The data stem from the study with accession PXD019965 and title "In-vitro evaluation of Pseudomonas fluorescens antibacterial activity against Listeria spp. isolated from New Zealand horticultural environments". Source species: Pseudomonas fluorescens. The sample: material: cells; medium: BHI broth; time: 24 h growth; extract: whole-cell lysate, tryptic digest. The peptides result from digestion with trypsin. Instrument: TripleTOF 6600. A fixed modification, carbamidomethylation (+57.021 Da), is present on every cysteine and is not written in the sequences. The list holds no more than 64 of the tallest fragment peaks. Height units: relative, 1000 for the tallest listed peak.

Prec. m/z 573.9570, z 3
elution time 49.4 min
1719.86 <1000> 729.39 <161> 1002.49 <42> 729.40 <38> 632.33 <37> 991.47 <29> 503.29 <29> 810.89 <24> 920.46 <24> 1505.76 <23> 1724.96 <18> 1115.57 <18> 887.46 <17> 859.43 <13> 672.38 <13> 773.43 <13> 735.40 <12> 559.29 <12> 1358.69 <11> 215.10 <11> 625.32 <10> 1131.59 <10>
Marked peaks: y4 at 503.29; y5 at 632.33; y6 at 729.39; y8 at 887.46; y9 at 1002.49; y10 at 1115.57; y12 at 1358.69; y13 at 1505.76; y14++ at 810.89; b2 at 215.10; b9 at 991.47; prec at 1719.86
Candidate sequences:
  VDFDKIDSAPEEKAR	99%
Modifications: none | Chemical formula: C74H118N20O27 | Intensity explained: 90% | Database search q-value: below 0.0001 | From protein: Elongation factor Tu (tuf, C3K2X8) | Protein positions: 45-59 | Stretches of unproven order: D4-K5, S8-A9, E12-R15